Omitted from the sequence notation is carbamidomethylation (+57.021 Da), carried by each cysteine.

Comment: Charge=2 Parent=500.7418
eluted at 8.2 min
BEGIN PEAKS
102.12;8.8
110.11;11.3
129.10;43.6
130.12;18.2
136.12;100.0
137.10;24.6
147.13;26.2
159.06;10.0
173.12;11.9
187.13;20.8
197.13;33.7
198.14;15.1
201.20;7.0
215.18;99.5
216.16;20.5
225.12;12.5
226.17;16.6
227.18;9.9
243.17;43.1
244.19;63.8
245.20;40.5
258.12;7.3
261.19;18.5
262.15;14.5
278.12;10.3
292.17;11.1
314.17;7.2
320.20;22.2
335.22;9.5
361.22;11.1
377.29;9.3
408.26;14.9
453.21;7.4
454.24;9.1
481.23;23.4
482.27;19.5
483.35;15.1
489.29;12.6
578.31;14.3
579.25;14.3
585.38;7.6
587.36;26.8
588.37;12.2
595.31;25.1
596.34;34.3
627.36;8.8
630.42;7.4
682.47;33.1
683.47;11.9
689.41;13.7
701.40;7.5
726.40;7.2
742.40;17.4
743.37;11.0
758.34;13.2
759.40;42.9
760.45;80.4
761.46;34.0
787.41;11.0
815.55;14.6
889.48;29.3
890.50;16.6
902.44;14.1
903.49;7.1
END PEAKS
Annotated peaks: y1 +K at 147.13; y2 +N at 261.19; y4 +GY at 481.23; y5 +N at 595.31; y6 +Y at 758.34; b2 +EL at 243.17; y1-18 at 129.10; y2-17 at 244.19; y5-17 at 578.31; b2-18 at 225.12; a1 at 102.12; a2 at 215.18; imm(Y) at 136.12
Peptide call: ELYNGYNK 99%
Mods: none | Monoisotopic mass: 999.4662 Da | Precursor mass error: +2.9 ppm | Share of listed intensity explained: 36% | Cleavages seen: 5 of 7 | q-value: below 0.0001 | Order not fixed by the main ion series: E1-L2, G5-Y6

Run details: The sample comes from Nitrosopumilus maritimus SCM1. Recorded for this sample: strain: SCM1; material: whole cells; medium: trace metal clean medium with 1 mM ammonia. Enzyme: trypsin. Mass spectrometer used: Orbitrap Fusion. Fragment tolerance: 0.5 m/z.